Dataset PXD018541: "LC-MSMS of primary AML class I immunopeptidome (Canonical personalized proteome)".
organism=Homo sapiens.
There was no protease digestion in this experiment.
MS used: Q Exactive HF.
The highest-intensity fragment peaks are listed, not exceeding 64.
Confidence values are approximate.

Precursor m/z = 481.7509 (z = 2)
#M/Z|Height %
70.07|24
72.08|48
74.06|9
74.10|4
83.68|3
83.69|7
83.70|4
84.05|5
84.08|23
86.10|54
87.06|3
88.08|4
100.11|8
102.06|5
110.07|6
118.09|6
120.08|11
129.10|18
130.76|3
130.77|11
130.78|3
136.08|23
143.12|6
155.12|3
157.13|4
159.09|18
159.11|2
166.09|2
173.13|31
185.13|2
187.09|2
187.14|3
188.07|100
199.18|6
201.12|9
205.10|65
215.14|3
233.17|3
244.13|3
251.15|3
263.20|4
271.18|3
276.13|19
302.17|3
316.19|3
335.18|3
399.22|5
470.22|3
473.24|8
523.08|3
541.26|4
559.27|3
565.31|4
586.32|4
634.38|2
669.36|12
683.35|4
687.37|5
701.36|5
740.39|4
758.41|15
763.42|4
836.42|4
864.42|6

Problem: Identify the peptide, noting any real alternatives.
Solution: KAASDLTAW (prob. 99%)

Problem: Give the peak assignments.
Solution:
imm(T)	74.06
imm(K-17)	84.08
imm(L/I)	86.10
imm(W)	159.09
y1-18	187.09
y1	205.10
b3	271.18
y2	276.13
b7-18(2+)	335.18
b5	473.24
b6	586.32
b7-18	669.36
b7	687.37
b8-18	740.39
b8	758.41

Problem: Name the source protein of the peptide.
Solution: Islet cell autoantigen 1 (ICA1, Q05084), residues 447 to 455.

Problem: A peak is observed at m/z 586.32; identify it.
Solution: It is b6 at m/z 586.32: the first 6 residues (KAASDL), charge 1+.

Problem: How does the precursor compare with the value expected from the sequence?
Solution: Error in ppm: +0.4 (calculated m/z 481.7507).